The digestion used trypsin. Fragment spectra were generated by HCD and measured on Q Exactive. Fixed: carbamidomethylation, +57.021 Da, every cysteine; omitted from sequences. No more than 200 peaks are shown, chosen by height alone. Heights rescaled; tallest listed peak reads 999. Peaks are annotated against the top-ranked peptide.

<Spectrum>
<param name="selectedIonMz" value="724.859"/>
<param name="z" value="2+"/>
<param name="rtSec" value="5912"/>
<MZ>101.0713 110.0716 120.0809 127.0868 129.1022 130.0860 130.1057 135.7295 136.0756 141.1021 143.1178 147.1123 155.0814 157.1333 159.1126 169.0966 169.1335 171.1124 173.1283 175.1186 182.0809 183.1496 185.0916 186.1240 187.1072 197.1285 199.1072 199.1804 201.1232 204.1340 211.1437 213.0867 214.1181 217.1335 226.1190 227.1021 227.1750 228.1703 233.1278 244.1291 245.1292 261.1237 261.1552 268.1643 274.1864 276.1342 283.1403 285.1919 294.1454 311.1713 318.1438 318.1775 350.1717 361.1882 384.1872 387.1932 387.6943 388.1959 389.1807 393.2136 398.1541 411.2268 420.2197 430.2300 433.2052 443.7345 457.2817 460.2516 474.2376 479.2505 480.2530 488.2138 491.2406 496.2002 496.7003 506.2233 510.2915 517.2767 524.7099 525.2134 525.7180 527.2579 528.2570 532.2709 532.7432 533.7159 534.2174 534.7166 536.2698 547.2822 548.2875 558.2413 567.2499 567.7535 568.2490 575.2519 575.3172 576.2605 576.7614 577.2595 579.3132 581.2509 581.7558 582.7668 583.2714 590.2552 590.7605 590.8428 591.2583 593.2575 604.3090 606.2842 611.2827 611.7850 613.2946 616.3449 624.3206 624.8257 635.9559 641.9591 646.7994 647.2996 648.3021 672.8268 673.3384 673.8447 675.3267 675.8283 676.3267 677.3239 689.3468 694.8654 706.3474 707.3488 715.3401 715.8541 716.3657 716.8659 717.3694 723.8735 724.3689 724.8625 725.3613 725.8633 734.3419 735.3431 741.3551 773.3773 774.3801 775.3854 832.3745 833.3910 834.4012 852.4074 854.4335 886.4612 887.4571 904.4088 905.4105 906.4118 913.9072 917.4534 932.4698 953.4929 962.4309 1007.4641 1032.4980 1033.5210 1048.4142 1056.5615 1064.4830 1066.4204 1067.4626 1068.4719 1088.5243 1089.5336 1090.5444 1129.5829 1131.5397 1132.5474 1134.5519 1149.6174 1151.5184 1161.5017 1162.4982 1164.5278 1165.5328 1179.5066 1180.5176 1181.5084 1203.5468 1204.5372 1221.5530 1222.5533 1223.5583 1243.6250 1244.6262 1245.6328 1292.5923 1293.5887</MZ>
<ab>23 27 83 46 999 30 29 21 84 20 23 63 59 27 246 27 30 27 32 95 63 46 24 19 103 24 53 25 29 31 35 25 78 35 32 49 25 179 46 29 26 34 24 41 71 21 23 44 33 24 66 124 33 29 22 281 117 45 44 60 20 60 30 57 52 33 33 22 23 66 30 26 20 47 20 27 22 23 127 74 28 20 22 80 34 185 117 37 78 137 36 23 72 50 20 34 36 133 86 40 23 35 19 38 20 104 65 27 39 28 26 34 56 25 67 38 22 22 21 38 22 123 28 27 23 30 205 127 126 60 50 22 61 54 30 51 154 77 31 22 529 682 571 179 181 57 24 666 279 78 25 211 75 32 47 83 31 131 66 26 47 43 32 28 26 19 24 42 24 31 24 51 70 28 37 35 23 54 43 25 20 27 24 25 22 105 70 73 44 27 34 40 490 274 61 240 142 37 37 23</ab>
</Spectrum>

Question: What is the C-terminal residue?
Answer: The residue is lysine (K).

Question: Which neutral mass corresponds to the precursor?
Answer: It is 1447.703 Da, since (m/z − 1.00728) × 2 gives that value.

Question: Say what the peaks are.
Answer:
| m/z | ion |
|---|---|
| 129.1022 | y1-H2O |
| 130.0860 | y1-NH3 |
| 130.1057 | y1-H2O isotope |
| 136.0756 | Y immonium |
| 147.1123 | y1 |
| 211.1437 | b2-NH3 |
| 228.1703 | b2 |
| 244.1291 | y2-NH3 |
| 261.1552 | y2 |
| 268.1643 | b3-NH3 |
| 285.1919 | b3 |
| 318.1438 | internal-GPY |
| 318.1775 | y3 |
| 389.1807 | internal-GPYA |
| 433.2052 | y4 |
| 532.2709 | y5 |
| 582.7668 | y10^2 |
| 583.2714 | y10^2 isotope |
| 611.2827 | y11^2 |
| 611.7850 | y11^2 isotope |
| 616.3449 | b6 |
| 647.2996 | y6 |
| 648.3021 | y6 isotope |
| 675.3267 | y12^2 |
| 675.8283 | y12^2 isotope |
| 676.3267 | y12^2 2nd isotope |
| 715.8541 | prec-H2O^2 |
| 724.8625 | prec^2 |
| 725.3613 | prec^2 isotope |
| 725.8633 | prec^2 2nd isotope |
| 904.4088 | y8 |
| 905.4105 | y8 isotope |
| 906.4118 | y8 2nd isotope |
| 917.4534 | b8 |
| 1067.4626 | y9 |
| 1068.4719 | y9 isotope |
| 1131.5397 | b10 |
| 1132.5474 | b10 isotope |
| 1164.5278 | y10 |
| 1165.5328 | y10 isotope |
| 1203.5468 | y11-H2O |
| 1204.5372 | y11-NH3 |
| 1221.5530 | y11 |
| 1222.5533 | y11 isotope |
| 1223.5583 | y11 2nd isotope |

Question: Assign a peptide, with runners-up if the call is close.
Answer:
* VKGPYAWDVDGNK (firm, 99%)

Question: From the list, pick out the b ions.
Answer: b2, b3, b6, b8 and b10.